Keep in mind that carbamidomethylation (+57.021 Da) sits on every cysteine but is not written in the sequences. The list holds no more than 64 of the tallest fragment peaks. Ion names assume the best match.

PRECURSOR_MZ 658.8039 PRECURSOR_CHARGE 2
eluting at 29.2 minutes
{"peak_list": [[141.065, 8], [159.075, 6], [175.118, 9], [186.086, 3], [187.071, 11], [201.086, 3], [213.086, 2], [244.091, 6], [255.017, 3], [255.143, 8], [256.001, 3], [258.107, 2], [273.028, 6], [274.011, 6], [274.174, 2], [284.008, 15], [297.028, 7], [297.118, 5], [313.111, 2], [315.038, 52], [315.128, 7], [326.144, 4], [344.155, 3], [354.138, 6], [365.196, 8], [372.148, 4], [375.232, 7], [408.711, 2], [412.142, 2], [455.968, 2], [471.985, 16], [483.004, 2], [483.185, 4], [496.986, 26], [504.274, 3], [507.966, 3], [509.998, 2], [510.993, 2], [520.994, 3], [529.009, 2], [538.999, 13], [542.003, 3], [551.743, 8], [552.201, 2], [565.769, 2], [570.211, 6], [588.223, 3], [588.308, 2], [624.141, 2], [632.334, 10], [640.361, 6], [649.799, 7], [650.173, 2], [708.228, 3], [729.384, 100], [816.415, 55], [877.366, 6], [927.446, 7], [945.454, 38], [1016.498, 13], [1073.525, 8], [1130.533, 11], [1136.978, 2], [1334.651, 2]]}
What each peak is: a_2+ at 159.075, y_1+ at 175.118, int. GGA at 186.086, b_2+ at 187.071, int. AE at 201.086, b_3+ at 244.091, int. GAE at 258.107, int. EGGA at 315.128, a_5+ at 344.155, b_5-H2O+ at 354.138, y_7++ at 365.196, b_5+ at 372.148, y_3+ at 375.232, y_8++ at 408.711, b_6-H2O+ at 483.185, y_4+ at 504.274, y_12++ at 565.769, b_7-H2O+ at 570.211, b_7+ at 588.223, y_6+ at 632.334, parent-H2O++ at 649.799, y_7+ at 729.384, y_8+ at 816.415, y_9-H2O+ at 927.446, y_9+ at 945.454, y_10+ at 1016.498, y_11+ at 1073.525, y_12+ at 1130.533
Best candidate: GEGGAESPGAESLR, probability 0.99
Theoretical neutral mass: 1315.6004 Da | Mass error: -5.4 ppm | Cleavages seen: 10 of 13 | From protein: Transmembrane protein 79 (TMEM79, Q9BSE2) | Order not fixed by the main ion series: G1-E2, G9-A10, S12-L13

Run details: Origin (species): Homo sapiens. The fragments were produced by HCD.